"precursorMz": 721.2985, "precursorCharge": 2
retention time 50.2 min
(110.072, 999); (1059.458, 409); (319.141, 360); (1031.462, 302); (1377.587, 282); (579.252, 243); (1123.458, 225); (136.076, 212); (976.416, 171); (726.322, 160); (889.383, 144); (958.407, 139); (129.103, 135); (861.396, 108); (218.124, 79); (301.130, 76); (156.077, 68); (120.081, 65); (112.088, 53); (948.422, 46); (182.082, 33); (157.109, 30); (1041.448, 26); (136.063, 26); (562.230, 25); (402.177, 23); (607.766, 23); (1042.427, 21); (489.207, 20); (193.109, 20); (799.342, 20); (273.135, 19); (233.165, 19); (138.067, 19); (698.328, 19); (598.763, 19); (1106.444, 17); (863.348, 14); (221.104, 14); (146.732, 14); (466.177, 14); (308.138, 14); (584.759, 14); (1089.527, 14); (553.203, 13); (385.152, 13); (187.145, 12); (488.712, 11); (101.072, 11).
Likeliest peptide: RYGSDFYSM[+15.9949]HY - 99%
Molecular formula: C65H84N16O20S | Explained intensity: 75% | Source protein: Archaemetzincin-2 (AMZ2, Q86W34) | Species: Homo sapiens | Measured neutral mass: 1440.582 Da | Stretches of unproven order: R1-D5
Matched peaks:
ion	m/z
Imm-H	110.072
Imm-R-NH3	112.088
Imm-F	120.081
Imm-Y	136.076
y1	182.082
y2-H2O	301.130
y2	319.141
y3-CH4SO	402.177
y3	466.177
b8++	488.712
y4-CH4SO	489.207
y4	553.203
b9++	562.230
b5	579.252
a6	698.328
b6	726.322
y6-CH4SO	799.342
a7	861.396
y6	863.348
b7	889.383
a8	948.422
b8-H2O	958.407
b8	976.416
b9-CH4SO	1059.458
b9	1123.458

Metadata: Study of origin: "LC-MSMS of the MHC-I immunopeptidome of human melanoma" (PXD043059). The sample was prepared from Homo sapiens. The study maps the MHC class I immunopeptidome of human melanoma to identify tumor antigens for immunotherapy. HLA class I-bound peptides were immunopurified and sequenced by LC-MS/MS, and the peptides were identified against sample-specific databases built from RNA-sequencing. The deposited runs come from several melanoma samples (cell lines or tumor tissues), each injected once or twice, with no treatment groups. Conditions of this sample: extract: MHC class I immunoprecipitated peptides. The peptides were not produced by a protease digestion step. The mass spectrometer was orbitrap.